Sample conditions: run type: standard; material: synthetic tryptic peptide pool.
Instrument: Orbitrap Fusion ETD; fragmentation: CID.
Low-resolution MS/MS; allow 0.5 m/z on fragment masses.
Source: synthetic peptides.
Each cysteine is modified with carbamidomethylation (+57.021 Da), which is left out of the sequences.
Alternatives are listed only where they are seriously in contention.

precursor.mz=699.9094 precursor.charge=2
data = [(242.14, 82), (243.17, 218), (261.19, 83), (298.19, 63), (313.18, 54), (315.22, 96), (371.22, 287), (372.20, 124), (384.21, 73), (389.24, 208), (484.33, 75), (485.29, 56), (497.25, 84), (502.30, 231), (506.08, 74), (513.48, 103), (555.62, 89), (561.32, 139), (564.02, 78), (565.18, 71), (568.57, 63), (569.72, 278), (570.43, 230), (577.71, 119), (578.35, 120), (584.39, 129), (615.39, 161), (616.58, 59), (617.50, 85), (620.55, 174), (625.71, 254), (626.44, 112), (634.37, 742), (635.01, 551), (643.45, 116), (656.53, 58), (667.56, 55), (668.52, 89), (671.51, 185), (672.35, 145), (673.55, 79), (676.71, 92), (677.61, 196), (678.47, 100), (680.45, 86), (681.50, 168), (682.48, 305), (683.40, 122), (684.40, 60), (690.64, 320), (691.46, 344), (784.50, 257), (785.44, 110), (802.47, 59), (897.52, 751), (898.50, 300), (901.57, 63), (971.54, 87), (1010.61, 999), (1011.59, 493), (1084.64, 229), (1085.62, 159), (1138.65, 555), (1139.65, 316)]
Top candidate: WQLRSLLLQEL, probability 0.99
PTMs: none
Elemental formula: C65H107N17O17
Monoisotopic mass: 1397.8031 Da
Share of listed intensity explained: 58%
Backbone bonds with an ion: 9 of 10
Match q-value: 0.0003
Neutral mass: 1397.804 Da
Cleavage: one end was not made by the enzyme
Interpreted peaks: y2-H2O (243.17), y2 (261.19), b2-NH3 (298.19), b2 (315.22), y3-H2O (371.22), y3 (389.24), y4-H2O (484.33), y4 (502.30), b4 (584.39), y5 (615.39), y5 iso1 (616.58), b10(2+) (634.37), b5 (671.51), p-H2O(2+) (690.64), b6 (784.50), b6 iso1 (785.44), b7 (897.52), b7 iso1 (898.50), y8 (971.54), b8 (1010.61), b8 iso1 (1011.59), y9 (1084.64), y9 iso1 (1085.62), b9 (1138.65), b9 iso1 (1139.65)